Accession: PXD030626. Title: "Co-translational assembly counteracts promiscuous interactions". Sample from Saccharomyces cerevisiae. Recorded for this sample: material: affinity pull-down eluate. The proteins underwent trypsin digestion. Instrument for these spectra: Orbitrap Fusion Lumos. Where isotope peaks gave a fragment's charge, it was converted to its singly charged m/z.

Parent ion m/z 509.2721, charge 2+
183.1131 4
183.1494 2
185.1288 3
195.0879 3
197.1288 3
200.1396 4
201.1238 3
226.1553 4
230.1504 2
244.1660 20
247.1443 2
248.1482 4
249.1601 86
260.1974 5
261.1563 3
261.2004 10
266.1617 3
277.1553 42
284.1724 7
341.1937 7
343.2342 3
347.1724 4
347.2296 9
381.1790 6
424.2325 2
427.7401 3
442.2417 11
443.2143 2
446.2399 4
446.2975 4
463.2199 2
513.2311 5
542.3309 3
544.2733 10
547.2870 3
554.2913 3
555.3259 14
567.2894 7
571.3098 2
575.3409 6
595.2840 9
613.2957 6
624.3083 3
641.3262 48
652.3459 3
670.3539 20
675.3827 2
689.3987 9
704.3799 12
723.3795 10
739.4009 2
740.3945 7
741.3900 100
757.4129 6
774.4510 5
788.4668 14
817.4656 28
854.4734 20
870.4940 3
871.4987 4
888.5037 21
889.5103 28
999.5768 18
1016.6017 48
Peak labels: y7 (741.3900), a2 (249.1601), b2 (277.1553), y8 (854.4734), y6 (670.3539), y5 (555.3259), y4 (442.2417), y7-H2O (723.3795), y3 (341.1937), y2 (284.1724), y2-H2O (266.1617), int(GH) (195.0879), y8++ (427.7401), y6-H2O (652.3459), int(LA) (185.1288), y4-H2O (424.2325), b4 (463.2199)
Putative peptide: YLADITGHK 0.99
Elemental formula: C46H72N12O14
Calculated mass: 1016.5291 Da
Explained intensity: 45%
Bonds covered: 7 of 8
Protein: Midasin (MDN1, Q12019)
Protein's organism: Saccharomyces cerevisiae
Observed mass: 1016.530 Da